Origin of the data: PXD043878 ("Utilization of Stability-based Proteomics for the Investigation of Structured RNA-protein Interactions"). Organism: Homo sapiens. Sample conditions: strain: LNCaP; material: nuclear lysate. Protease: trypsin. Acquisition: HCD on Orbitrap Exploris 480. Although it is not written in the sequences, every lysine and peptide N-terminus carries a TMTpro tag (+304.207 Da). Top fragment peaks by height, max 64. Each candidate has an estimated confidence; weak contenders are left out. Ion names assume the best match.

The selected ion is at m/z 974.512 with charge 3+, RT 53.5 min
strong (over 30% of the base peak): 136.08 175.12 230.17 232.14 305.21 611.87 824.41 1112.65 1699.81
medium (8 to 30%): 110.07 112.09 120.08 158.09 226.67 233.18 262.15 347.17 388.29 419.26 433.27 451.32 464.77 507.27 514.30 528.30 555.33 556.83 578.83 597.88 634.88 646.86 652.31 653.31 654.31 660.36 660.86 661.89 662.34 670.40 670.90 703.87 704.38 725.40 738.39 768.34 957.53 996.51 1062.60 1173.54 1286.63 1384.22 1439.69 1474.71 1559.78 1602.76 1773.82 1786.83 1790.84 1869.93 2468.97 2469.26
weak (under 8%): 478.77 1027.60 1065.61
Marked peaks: 112.09: imm. R-17, 120.08: imm. F, 136.08: imm. Y, 158.09: y1-17, 175.12: y1, 305.21: whole tag, 419.26: b1, 555.33: b5^2+, 611.87: b6^2+, 654.31: y5, 824.41: y7, 1173.54: y10, 1286.63: y11, 1474.71: y13, 1602.76: y14, 1699.81: y15, 1869.93: y17
Matches:
* NSNKGLPQSTISFDGIYANMR (0.99)
Share of listed intensity explained: 42% | Neutral mass: 2920.514 Da | Residues whose order the peaks leave open: S2-K4, S9-T10, S12-D14, G15-I16, Y17-M20